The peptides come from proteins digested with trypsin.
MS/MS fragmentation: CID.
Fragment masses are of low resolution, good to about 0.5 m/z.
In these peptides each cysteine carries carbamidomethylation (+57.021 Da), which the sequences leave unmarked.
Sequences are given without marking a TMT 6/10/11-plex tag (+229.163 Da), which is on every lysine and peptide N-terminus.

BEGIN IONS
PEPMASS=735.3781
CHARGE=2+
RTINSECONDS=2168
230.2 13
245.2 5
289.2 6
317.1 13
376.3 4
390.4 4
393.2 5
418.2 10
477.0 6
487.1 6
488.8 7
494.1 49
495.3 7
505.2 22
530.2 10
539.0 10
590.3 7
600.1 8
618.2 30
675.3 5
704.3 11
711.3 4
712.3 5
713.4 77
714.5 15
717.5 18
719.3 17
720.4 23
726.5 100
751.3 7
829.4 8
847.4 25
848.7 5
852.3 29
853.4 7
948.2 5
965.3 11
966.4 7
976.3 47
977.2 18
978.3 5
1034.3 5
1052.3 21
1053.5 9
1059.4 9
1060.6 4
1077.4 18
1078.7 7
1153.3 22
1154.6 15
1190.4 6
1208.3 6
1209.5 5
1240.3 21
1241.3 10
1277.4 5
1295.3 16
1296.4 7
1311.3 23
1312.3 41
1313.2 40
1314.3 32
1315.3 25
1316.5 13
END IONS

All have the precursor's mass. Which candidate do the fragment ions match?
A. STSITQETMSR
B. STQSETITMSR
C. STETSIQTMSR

Choice A (STSITQETMSR). The counts of b and y ions that match are 18 for A, 10 for B and 11 for C.

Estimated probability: 99%
Labelled peaks: 726.5 -> prec-H2O^2+, 494.1 -> y(4), 976.3 -> b(7), 618.2 -> b(4), 852.3 -> y(7), 847.4 -> b(6), 1153.3 -> y(10), 505.2 -> b(3), 1052.3 -> y(9), 977.2 -> b(7) isotope, 1077.4 -> b(8), 719.3 -> b(5), 317.1 -> b(1), 965.3 -> y(8), 418.2 -> b(2), 1053.5 -> y(9) isotope, 1059.4 -> b(8)-H2O, 829.4 -> b(6)-H2O, 600.1 -> b(4)-H2O, 966.4 -> y(8) isotope, 590.3 -> a(4), 751.3 -> y(6), 495.3 -> y(4) isotope, 853.4 -> y(7) isotope, 1208.3 -> b(9), 1190.4 -> b(9)-H2O, 487.1 -> b(3)-H2O, 393.2 -> y(3), 1209.5 -> b(9) isotope, 1277.4 -> b(10)-H2O, 1034.3 -> y(9)-H2O, 1060.6 -> b(8)-H2O isotope, 376.3 -> y(6)^2+